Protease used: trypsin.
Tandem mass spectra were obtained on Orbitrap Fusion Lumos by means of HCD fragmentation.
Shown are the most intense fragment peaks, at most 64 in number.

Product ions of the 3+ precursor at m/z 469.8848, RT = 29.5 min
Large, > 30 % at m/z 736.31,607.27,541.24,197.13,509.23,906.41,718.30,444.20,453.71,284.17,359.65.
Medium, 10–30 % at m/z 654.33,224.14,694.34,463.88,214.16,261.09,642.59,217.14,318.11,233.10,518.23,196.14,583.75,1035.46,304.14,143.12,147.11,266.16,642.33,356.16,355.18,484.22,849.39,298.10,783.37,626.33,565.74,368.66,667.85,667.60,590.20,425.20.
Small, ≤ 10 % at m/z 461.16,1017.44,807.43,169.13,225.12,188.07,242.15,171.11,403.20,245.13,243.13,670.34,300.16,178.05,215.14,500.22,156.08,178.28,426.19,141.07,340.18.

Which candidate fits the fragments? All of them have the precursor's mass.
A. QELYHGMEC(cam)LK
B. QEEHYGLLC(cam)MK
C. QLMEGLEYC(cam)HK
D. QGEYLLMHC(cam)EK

Answer: C (QLMEGLEYC(cam)HK). How many b and y ions does each candidate match? 1 for A, 2 for B, 15 for C and 1 for D.

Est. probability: 0.99
Peak assignments:
y1 +K: 147.11
y2 +H: 284.17
y3 +C(cam): 444.20
y4 +Y: 607.27
y4 2+: 304.14
y5 +E: 736.31
y5 2+: 368.66
y6 +L: 849.39
y6 2+: 425.20
y7 +G: 906.41
y7 2+: 453.71
y8 +E: 1035.46
y8 2+: 518.23
y9 2+ +M: 583.75
b2 +QL: 242.15
y2-H2O: 266.16
y3-H2O: 426.19
y5-H2O: 718.30
y5-H2O 2+: 359.65
y8-H2O: 1017.44
y8-H2O 2+: 509.23
b2-H2O: 224.14
b2-NH3: 225.12
b3-H2O: 355.18
b3-NH3: 356.16
b4-H2O: 484.22
b5-H2O: 541.24
b6-H2O: 654.33
b7-H2O: 783.37
a2: 214.16
prec-H2O 3+: 463.88
internal GL-CO: 143.12
internal GL: 171.11
internal LE-CO: 215.14
internal LM-CO: 217.14
internal ME-CO: 233.10
internal LE: 243.13
internal LM: 245.13
internal ME: 261.09
internal C(cam)H: 298.10
internal EGL: 300.16
internal MEG: 318.11
internal YC(cam)H: 461.16
internal EYC(cam)H: 590.20